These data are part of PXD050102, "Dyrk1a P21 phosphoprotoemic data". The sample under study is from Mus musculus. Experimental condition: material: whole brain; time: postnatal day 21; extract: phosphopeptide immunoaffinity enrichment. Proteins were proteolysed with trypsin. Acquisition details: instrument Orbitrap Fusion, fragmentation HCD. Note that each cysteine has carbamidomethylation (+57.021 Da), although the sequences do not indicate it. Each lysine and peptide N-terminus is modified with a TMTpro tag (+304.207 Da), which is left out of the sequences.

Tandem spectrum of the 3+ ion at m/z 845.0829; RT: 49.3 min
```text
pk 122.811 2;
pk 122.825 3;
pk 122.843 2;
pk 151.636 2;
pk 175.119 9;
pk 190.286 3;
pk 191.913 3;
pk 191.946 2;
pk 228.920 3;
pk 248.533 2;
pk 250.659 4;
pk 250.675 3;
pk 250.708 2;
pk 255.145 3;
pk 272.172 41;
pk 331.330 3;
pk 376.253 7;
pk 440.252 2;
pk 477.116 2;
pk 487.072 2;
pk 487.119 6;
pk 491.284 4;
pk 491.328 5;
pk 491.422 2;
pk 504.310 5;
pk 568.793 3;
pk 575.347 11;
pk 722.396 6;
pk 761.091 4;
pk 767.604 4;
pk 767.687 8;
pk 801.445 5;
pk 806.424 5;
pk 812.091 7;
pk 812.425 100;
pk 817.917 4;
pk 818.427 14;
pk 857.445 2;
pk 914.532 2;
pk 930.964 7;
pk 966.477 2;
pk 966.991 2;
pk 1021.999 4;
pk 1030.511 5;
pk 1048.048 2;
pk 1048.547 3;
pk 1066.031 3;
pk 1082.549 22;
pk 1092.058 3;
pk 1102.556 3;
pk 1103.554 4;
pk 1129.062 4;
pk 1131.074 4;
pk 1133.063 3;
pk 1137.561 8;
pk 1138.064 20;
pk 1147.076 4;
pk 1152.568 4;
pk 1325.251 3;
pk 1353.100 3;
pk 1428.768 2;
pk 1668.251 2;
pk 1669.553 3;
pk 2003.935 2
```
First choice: AQAPELQQEEERPGAVGS(ph)PR
ID confidence: 99%
Competing matches: none
Monoisotopic mass: 2532.2294 Da
Precursor mass error: -1.0 ppm
Cleavages seen: 9 of 19
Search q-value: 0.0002
Source protein: IQ motif and SEC7 domain-containing protein 3 (Iqsec3, Q3TES0)
Observed mass: 2532.227 Da
Peak assignments: 175.119 y1; 255.145 y2-NH3; 272.172 y2; 376.253 b1; 504.310 b2; 568.793 y11-H3PO4^2; 575.347 b3; 722.396 y8-H3PO4; 801.445 b5; 812.425 parent-H3PO4^3; 817.917 y15-H3PO4^2; 857.445 b12^2; 914.532 b6; 930.964 y17-H3PO4^2; 966.477 y18-H3PO4^2; 1030.511 y19-H3PO4^2; 1048.048 b17^2; 1048.547 b17^2 M+1; 1082.549 b18-H3PO4^2; 1131.074 b19-H3PO4^2